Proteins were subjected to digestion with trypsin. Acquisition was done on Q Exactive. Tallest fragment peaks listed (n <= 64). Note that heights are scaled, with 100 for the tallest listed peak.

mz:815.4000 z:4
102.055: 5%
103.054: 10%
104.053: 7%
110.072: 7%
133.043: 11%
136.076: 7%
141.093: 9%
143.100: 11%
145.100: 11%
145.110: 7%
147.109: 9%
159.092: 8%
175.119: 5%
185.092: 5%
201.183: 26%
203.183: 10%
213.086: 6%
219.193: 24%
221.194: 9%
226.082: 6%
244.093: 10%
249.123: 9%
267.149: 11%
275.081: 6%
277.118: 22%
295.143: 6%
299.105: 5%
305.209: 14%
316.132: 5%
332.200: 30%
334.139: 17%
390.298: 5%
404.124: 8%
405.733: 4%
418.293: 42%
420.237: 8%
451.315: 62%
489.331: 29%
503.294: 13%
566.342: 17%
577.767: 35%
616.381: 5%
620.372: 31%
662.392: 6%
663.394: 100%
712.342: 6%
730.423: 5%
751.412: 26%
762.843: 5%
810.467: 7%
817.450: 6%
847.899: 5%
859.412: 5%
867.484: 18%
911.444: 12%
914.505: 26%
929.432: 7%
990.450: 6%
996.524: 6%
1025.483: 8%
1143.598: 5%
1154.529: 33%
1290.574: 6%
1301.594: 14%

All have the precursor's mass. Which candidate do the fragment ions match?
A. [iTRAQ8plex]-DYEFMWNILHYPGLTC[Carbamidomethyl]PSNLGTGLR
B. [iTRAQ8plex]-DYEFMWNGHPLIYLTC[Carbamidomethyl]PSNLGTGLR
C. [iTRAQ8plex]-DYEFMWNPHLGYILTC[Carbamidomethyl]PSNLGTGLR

Answer: C
Series b and y, matched ions: 11 for A, 12 for B and 14 for C.

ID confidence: firm
Labelled peaks: 102.055 -> immonium E | 104.053 -> immonium M | 110.072 -> immonium H | 133.043 -> immonium C(cam) | 136.076 -> immonium Y | 159.092 -> immonium W | 175.119 -> y(1) | 420.237 -> b(1) | 503.294 -> y(5) | 616.381 -> y(6) | 712.342 -> b(3) | 730.423 -> y(7) | 762.843 -> b(9)++ | 817.450 -> y(8) | 847.899 -> b(11)++ | 859.412 -> b(4) | 914.505 -> y(9) | 929.432 -> b(12)++ | 990.450 -> b(5) | 1290.574 -> b(7)